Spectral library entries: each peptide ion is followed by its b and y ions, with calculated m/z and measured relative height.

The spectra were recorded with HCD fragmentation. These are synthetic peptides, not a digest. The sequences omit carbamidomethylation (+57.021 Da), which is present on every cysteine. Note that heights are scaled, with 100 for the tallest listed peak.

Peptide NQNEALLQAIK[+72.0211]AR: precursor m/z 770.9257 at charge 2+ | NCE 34
175.119 : 24 y1
243.109 : 42 b2
246.156 : 12 y2
357.152 : 11 b3
446.272 : 27 y3
486.194 : 14 b4
557.231 : 8 b5
559.356 : 20 y4
630.393 : 44 y5
670.315 : 6 b6
758.452 : 74 y6
871.536 : 100 y7
984.620 : 67 y8
1055.657 : 68 y9
1184.700 : 37 y10
1298.743 : 73 y11

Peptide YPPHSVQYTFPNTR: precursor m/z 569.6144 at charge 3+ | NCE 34
175.119 : 40 y1
244.135 : 15 y4++
261.123 : 8 b2
276.167 : 6 y2
317.669 : 5 y5++
390.210 : 9 y3
487.262 : 100 y4
495.235 : 2 b4
634.331 : 47 y5
675.333 : 4 y11++
681.336 : 7 b6
735.378 : 35 y6
772.386 : 7 y13++
809.394 : 17 b7
898.442 : 25 y7
972.457 : 5 b8
1026.500 : 9 y8
1073.505 : 5 b9
1125.569 : 4 y9
1212.601 : 11 y10
1349.660 : 3 y11

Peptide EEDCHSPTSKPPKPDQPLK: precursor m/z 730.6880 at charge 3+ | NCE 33
147.113 : 17 y1
259.092 : 4 b2
260.197 : 4 y2
357.250 : 18 y3
374.119 : 2 b3
413.245 : 4 y7++
461.771 : 9 y8++
485.308 : 12 y4
510.298 : 100 y9++
534.150 : 2 b4
574.345 : 3 y10++
600.335 : 2 y5
617.861 : 2 y11++
634.764 : 9 b11++
671.209 : 15 b5
697.388 : 42 y6
716.912 : 15 y13++
747.338 : 2 b13++
758.241 : 33 b6
760.428 : 17 y14++
825.483 : 7 y7
828.957 : 4 y15++
853.378 : 9 b15++
855.294 : 2 b7
908.972 : 3 y16++
917.407 : 8 b16++
922.536 : 47 y8
956.341 : 6 b8
966.486 : 4 y17++
1019.588 : 68 y9
1022.476 : 3 b18++
1043.373 : 8 b9
1171.468 : 22 b10
1432.816 : 3 y13

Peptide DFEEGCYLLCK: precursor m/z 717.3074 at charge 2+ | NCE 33
147.113 : 65 y1
263.103 : 95 b2
307.143 : 100 y2
392.145 : 26 b3
420.228 : 70 y3
533.312 : 35 y4
696.375 : 37 y5
856.406 : 20 y6
913.427 : 89 y7
1042.470 : 63 y8
1171.512 : 46 y9

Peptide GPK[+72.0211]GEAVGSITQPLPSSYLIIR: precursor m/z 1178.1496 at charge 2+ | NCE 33
155.081 : 11 b2
175.119 : 24 y1
288.203 : 11 y2
355.198 : 74 b3
401.287 : 5 y3
412.219 : 17 b4
514.371 : 7 y4
541.262 : 21 b5
612.299 : 18 b6
677.434 : 4 y5
711.367 : 22 b7
764.466 : 6 y6
768.389 : 4 b8
921.468 : 3 b18++
948.551 : 53 y8
968.505 : 3 b10
1061.635 : 3 y9
1158.688 : 100 y10
1197.611 : 6 b12
1286.747 : 20 y11
1387.794 : 35 y12
1500.878 : 11 y13
1587.911 : 12 y14
1644.932 : 37 y15
1744.000 : 8 y16

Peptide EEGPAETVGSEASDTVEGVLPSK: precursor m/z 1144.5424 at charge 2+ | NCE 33
147.113 : 14 y1
234.145 : 15 y2
259.092 : 6 b2
316.114 : 4 b3
331.198 : 100 y3
444.282 : 46 y4
484.204 : 10 b5
543.350 : 3 y5
600.372 : 25 y6
613.246 : 5 b6
714.294 : 8 b7
729.414 : 16 y7
813.362 : 5 b8
828.483 : 5 y8
870.384 : 3 b9
929.530 : 9 y9
957.416 : 5 b10
1044.557 : 5 y10
1131.589 : 9 y11
1202.626 : 14 y12
1331.669 : 7 y13
1418.701 : 11 y14
1475.722 : 48 y15
1574.791 : 15 y16
1675.839 : 14 y17

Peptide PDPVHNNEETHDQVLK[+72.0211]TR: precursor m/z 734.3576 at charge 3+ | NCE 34
175.119 : 59 y1
213.087 : 58 b2
276.167 : 14 y2
310.140 : 23 b3
409.208 : 15 b4
476.283 : 25 y3
534.793 : 33 y8++
546.267 : 10 b5
585.317 : 23 y9++
589.367 : 59 y4
649.839 : 5 y10++
660.310 : 5 b6
688.435 : 34 y5
693.289 : 8 b12++
714.360 : 5 y11++
757.319 : 6 b13++
771.381 : 13 y12++
816.494 : 63 y6
828.403 : 57 y13++
896.932 : 100 y14++
903.396 : 11 b8
931.521 : 100 y7
946.466 : 12 y15++
994.993 : 38 y16++
1032.438 : 8 b9
1052.506 : 4 y17++
1068.580 : 26 y8
1169.627 : 23 y9
1298.670 : 11 y10
1427.713 : 8 y11
1541.755 : 8 y12
1655.798 : 11 y13

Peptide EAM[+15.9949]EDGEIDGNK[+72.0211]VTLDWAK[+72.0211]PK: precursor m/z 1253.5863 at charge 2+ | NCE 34
147.113 : 17 y1
201.087 : 3 b2
244.166 : 100 y2
348.122 : 27 b3
444.282 : 61 y3
477.165 : 5 b4
515.319 : 25 y4
592.192 : 4 b5
649.213 : 9 b6
701.398 : 47 y5
778.256 : 13 b7
816.425 : 35 y6
929.509 : 17 y7
1030.557 : 49 y8
1129.625 : 21 y9
1329.741 : 15 y10
1443.784 : 8 y11
1500.806 : 20 y12
1615.833 : 23 y13
1728.917 : 11 y14